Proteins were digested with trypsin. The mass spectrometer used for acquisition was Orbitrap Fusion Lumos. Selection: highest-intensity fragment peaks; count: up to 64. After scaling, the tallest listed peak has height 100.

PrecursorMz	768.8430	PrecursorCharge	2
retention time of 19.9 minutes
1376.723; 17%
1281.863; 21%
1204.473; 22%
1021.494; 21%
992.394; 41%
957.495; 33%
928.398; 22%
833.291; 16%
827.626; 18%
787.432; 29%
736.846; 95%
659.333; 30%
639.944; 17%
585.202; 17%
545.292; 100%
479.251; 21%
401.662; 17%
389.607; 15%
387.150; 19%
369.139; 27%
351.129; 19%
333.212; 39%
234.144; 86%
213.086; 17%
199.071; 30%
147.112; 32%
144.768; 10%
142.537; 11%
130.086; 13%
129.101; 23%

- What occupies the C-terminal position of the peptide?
  K, that is, lysine.

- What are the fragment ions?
  129.101	y1-H2O
130.086	y1-NH3
147.112	y1
213.086	b2
234.144	y2
333.212	y3
369.139	b4-H2O
387.150	b4
545.292	y5
659.333	y6
736.846	p-CH4SO^2+
787.432	y7
928.398	b9-CH4SO
957.495	y9-CH4SO
992.394	b9
1021.494	y9
1204.473	b11

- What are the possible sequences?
  [Gln->pyro-Glu]-QTSSESM[Oxidation]KNPDVSK 99%

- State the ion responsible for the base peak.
  m/z 545.292 is due to y5, that is, the last 5 residues (PDVSK), charge 1+.